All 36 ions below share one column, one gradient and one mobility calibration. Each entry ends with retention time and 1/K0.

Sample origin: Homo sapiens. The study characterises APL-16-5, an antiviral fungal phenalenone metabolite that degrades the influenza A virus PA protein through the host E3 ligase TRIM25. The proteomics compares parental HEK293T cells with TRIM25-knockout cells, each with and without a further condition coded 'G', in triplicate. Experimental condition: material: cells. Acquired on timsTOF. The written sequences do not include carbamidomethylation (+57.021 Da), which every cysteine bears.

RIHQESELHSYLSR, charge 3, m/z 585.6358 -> 1/K0 0.885, RT 17.4 min
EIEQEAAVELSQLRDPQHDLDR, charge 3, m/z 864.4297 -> 1/K0 1.044, RT 56.0 min
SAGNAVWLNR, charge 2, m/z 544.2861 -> 1/K0 0.862, RT 31.9 min
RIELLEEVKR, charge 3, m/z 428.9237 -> 1/K0 0.757, RT 31.3 min
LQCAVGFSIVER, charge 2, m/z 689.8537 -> 1/K0 0.987, RT 53.4 min
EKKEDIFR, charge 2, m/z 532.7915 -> 1/K0 0.861, RT 10.1 min
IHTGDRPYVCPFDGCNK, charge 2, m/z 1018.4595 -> 1/K0 1.182, RT 27.1 min
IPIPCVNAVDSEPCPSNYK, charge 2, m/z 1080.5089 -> 1/K0 1.208, RT 55.1 min
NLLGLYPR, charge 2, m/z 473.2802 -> 1/K0 0.836, RT 52.6 min
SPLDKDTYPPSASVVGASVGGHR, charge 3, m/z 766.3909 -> 1/K0 1.069, RT 36.3 min
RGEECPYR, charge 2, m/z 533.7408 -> 1/K0 0.865, RT 7.4 min
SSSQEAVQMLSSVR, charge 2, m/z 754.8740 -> 1/K0 1.005, RT 46.8 min
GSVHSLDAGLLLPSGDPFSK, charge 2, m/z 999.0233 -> 1/K0 1.194, RT 68.9 min
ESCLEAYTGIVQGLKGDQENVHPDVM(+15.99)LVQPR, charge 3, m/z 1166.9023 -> 1/K0 1.218, RT 67.7 min
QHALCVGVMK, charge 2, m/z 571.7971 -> 1/K0 0.911, RT 22.4 min
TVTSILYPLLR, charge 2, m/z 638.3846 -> 1/K0 0.941, RT 79.0 min
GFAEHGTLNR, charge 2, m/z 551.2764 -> 1/K0 0.907, RT 11.5 min
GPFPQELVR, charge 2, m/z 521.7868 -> 1/K0 0.867, RT 45.4 min
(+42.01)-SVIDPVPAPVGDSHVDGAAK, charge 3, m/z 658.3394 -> 1/K0 0.890, RT 39.1 min
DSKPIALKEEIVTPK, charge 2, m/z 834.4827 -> 1/K0 1.146, RT 33.4 min
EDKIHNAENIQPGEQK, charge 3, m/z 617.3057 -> 1/K0 0.865, RT 10.3 min
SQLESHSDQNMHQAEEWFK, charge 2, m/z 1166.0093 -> 1/K0 1.239, RT 37.4 min
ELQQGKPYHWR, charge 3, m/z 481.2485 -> 1/K0 0.786, RT 14.8 min
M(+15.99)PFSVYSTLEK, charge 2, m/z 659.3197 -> 1/K0 0.979, RT 31.3 min
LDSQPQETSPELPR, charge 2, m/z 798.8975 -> 1/K0 1.051, RT 29.2 min
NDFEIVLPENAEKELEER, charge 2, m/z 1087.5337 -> 1/K0 1.297, RT 66.2 min
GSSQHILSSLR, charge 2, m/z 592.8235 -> 1/K0 0.956, RT 22.5 min
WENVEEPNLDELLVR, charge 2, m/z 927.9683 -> 1/K0 1.139, RT 77.3 min
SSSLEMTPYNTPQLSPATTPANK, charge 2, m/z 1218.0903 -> 1/K0 1.298, RT 51.5 min
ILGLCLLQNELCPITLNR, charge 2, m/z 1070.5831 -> 1/K0 1.244, RT 87.2 min
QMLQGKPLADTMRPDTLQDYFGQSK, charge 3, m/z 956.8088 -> 1/K0 1.034, RT 59.0 min
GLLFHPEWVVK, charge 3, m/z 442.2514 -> 1/K0 0.822, RT 63.6 min
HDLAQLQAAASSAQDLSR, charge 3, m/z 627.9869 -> 1/K0 0.963, RT 43.5 min
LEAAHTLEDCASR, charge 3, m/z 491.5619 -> 1/K0 0.780, RT 17.8 min
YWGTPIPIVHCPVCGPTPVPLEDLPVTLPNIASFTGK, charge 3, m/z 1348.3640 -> 1/K0 1.220, RT 89.7 min
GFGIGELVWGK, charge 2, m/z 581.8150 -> 1/K0 0.912, RT 76.1 min